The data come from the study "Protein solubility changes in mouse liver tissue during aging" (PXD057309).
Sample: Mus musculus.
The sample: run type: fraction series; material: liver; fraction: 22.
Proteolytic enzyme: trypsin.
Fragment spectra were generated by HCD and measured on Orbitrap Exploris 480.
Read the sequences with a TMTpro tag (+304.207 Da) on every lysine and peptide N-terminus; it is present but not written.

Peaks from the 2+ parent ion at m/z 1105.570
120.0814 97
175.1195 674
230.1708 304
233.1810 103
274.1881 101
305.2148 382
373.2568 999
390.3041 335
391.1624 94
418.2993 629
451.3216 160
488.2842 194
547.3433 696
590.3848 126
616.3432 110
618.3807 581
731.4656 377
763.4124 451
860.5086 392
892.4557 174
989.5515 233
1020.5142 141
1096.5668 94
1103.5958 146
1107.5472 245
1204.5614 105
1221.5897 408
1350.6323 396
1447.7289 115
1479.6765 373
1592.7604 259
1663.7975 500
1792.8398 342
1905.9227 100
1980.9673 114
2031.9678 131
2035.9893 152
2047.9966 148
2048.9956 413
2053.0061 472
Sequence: LEALEENSQEFQDVVR (prob. 0.99)
Mods: only the fixed ones
Share of listed intensity explained: 82%
Cleavages seen: 15 of 15
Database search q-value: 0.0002
From protein: Protein mono-ADP-ribosyltransferase PARP10 (Parp10, Q8CIE4)
Location: 769-784
Species: Mus musculus
Observed mass: 2209.125 Da
Order taken from the database: none
Peak labels: F immonium = 120.0814; y1 = 175.1195; y2 = 274.1881; whole tag = 305.2148; y3 = 373.2568; a1 = 390.3041; internal FQD = 391.1624; b1 = 418.2993; y4 = 488.2842; b2 = 547.3433; a3 = 590.3848; y5 = 616.3432; b3 = 618.3807; b4 = 731.4656; y6 = 763.4124; b5 = 860.5086; y7 = 892.4557; b6 = 989.5515; y8 = 1020.5142; precursor-H2O 2+ = 1096.5668; b7 = 1103.5958; y9 = 1107.5472; y10-NH3 = 1204.5614; y10 = 1221.5897; y11 = 1350.6323; b10 = 1447.7289; y12 = 1479.6765; y13 = 1592.7604; y14 = 1663.7975; y15 = 1792.8398